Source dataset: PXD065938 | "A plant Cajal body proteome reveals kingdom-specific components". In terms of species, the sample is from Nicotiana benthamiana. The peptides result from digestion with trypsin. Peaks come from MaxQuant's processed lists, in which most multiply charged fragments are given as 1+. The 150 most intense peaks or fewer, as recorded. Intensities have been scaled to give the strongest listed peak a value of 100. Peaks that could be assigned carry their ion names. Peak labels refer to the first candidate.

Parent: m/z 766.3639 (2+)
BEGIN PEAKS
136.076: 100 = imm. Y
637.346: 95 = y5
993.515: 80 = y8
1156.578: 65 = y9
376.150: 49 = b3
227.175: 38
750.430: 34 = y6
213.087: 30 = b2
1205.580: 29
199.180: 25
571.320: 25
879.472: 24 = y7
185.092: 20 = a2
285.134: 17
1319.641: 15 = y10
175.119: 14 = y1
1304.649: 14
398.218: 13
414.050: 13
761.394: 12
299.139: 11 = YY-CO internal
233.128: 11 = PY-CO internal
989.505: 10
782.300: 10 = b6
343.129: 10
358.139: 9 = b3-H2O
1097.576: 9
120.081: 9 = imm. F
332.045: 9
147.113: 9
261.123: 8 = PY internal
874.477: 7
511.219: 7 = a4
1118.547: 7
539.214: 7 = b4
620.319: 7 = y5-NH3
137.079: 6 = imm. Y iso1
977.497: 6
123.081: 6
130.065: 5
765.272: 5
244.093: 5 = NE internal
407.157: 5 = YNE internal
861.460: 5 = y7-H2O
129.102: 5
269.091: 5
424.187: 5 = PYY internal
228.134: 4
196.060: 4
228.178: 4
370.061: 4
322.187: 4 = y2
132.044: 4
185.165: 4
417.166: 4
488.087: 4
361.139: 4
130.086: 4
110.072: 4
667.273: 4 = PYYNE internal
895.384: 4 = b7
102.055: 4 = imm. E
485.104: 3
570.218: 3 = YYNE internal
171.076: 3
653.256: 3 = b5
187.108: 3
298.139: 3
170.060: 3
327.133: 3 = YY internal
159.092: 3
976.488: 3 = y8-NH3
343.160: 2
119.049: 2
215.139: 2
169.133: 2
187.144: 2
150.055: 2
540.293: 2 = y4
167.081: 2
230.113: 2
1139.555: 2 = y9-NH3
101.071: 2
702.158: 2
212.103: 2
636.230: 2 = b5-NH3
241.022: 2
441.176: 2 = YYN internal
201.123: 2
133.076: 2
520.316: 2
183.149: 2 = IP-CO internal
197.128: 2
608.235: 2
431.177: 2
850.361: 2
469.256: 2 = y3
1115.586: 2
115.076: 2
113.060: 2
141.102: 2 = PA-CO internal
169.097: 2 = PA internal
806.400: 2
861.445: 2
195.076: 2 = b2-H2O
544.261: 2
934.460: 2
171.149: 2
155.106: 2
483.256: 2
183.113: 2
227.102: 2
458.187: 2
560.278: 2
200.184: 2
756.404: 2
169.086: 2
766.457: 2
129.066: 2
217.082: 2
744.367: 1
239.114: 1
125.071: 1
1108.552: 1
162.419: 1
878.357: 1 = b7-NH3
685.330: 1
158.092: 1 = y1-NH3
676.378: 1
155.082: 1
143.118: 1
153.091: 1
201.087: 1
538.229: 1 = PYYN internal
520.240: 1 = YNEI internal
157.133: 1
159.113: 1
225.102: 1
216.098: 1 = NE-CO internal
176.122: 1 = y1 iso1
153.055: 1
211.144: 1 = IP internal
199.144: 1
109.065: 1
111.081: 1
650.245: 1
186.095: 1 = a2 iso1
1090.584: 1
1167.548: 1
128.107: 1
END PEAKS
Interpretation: DPYYNEIPAFFR (0.99)
Mods: none
Calculated mass: 1530.7143 Da
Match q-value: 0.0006
From protein: Flavin mononucleotide hydrolase 1, chloroplatic-like (LOC107761661, A0AC58SG72)
Position in protein: 68-79
Order not fixed by the main ion series: D1-P2